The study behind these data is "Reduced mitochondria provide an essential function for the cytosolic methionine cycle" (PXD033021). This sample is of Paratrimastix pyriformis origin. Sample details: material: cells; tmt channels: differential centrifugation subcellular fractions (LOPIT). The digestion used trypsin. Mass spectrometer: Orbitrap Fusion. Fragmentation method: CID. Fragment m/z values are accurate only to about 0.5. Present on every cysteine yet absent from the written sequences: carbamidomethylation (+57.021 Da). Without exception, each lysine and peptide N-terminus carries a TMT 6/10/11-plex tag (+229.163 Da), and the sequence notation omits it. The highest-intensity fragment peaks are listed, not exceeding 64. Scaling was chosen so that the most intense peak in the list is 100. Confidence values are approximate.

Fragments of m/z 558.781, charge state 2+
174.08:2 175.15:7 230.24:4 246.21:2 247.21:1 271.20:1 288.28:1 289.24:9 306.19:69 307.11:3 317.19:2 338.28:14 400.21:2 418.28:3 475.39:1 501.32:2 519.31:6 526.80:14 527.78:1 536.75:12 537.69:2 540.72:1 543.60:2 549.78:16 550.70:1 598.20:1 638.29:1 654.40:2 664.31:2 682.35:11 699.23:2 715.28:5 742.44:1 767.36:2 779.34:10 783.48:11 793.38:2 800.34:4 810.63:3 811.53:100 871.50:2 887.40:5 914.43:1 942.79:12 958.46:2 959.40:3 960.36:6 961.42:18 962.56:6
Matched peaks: {"175.15": "y1+ +R", "306.19": "y2+ +M", "800.34": "y6+", "317.19": "b1+ +S", "418.28": "b2+ +T", "519.31": "b3+ +T", "682.35": "b4+ +Y", "811.53": "b5+ +E", "501.32": "b3-H2O+", "664.31": "b4-H2O+", "793.38": "b5-H2O+", "289.24": "a1+", "654.40": "a4+", "783.48": "a5+", "549.78": "p-H2O++"}
Peptide: STTYEMR
ID confidence: almost certain
PTMs: only the fixed ones | Formula: C44[13C]4H78N11[15N]O16S | Calculated monoisotopic mass: 1115.5484 Da | Bonds covered: 6 of 6 | Taxon: Paratrimastix pyriformis | Order not fixed by the main ion series: none